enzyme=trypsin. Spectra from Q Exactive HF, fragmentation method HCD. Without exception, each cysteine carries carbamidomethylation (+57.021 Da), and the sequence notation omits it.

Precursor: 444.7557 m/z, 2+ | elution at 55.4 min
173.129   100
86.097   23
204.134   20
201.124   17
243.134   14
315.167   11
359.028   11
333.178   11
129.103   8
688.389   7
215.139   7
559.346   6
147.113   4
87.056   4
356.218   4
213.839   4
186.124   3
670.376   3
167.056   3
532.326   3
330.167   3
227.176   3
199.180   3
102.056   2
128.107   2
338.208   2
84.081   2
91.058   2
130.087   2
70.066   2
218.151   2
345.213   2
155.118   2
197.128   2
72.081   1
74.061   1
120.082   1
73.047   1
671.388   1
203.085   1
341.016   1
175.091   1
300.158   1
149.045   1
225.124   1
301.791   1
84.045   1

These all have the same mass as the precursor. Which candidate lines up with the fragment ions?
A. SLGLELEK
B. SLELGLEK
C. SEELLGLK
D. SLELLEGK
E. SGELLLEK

Option D, SLELLEGK.

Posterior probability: 98%
Peak identities:
| m/z | ion |
|---|---|
| 84.045 | imm. E-H2O |
| 84.081 | imm. K-NH3 |
| 86.097 | imm. L/I |
| 102.056 | imm. E |
| 129.103 | y1-H2O |
| 130.087 | y1-NH3 |
| 147.113 | y1 |
| 173.129 | a2 |
| 186.124 | y2-H2O |
| 199.180 | LL-CO internal |
| 201.124 | b2 |
| 204.134 | y2 |
| 215.139 | LE-CO internal |
| 225.124 | LE-H2O internal |
| 227.176 | LL internal |
| 243.134 | LE internal |
| 300.158 | LEG internal |
| 315.167 | y3-H2O |
| 330.167 | b3 |
| 333.178 | y3 |
| 338.208 | LEL-H2O internal |
| 356.218 | LEL internal |
| 559.346 | y5 |
| 670.376 | y6-H2O |
| 688.389 | y6 |